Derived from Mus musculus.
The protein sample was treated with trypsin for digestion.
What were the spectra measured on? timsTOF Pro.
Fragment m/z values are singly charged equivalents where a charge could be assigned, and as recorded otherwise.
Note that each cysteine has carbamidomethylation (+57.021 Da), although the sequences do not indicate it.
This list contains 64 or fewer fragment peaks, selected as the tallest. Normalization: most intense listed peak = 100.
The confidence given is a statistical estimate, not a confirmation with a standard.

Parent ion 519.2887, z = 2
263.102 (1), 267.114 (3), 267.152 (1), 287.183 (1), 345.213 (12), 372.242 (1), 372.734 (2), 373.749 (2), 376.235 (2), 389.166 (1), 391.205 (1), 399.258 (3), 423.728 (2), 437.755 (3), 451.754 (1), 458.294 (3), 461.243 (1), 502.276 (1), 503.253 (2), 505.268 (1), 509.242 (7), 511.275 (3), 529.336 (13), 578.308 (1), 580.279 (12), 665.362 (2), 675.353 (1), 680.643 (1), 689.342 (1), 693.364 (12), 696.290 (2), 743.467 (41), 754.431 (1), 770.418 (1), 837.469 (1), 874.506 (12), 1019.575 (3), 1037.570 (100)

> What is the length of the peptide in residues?
8 amino acid residues.

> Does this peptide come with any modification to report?
Yes. Mods: hydroxyisobutyrylation on K3.

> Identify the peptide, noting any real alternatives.
YMK[hydroxyisobutyryl]AIPTK
ID confidence: 90%

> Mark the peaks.
267.114 is a2; 345.213 is y3; 399.258 is int K[hydroxyisobutyryl]AI; 437.755 is y7++; 458.294 is y4; 509.242 is b3; 529.336 is y5; 580.279 is b4; 675.353 is b5-H2O; 693.364 is b5; 743.467 is y6; 874.506 is y7; 1037.570 is p